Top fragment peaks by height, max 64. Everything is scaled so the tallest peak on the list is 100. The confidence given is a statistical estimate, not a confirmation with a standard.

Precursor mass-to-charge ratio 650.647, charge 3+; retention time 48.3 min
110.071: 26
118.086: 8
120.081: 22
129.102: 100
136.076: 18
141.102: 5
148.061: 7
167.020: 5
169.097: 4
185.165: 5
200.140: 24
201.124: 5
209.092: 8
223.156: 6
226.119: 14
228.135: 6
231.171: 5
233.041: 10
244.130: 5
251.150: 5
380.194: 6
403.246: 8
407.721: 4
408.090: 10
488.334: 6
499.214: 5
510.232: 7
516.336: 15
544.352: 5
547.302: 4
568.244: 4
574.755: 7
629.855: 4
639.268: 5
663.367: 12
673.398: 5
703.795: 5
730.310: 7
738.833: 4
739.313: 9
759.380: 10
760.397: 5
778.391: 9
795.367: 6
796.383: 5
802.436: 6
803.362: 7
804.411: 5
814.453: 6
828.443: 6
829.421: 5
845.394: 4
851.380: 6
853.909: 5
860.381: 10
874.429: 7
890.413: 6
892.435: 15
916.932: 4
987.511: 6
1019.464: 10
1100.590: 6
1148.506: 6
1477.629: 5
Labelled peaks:
118.09 y1+ +V
231.17 y2+ +L
544.35 y5+ +AKN
673.40 y6+ +E
802.44 y7+ +E
853.91 y14++
244.13 b2+ +DK
547.30 b4+ +FR
759.38 b6+ +PD
380.19 b6++
890.41 b7+ +M
1019.46 b8+ +E
510.23 b8++
1148.51 b9+ +E
574.76 b9++
639.27 b10++ +E
703.80 b11++ +E
1477.63 b12+ +A
739.31 b12++
803.36 b13++ +K
860.38 b14++ +N
916.93 b15++ +L
845.39 y14-NH3++
226.12 b2-H2O+
730.31 b12-H2O++
851.38 b14-H2O++
120.08 immonium F
Best hit: DKFRPDMEEEEAKNLV
Confidence in the match: 0.98
Could also be: -
Molecular formula: C83H132N22O30S
Calculated monoisotopic mass: 1948.9200 Da
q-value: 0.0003
Protein: Proteasome subunit beta type-7 (PSMB7, Q99436)
Protein positions: 183-198
Taxon: Homo sapiens
Measured neutral mass: 1948.919 Da
Order not fixed by the main ion series: D1-K2, F3-R4, P5-D6

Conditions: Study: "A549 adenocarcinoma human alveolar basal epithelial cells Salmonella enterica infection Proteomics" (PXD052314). Species listed for the study: Escherichia coli and Homo sapiens. Sample conditions: strain: A549; material: cells. The peptides under study were measured in the absence of a protease digestion step. Instrument: Orbitrap Exploris 480; fragmentation: HCD.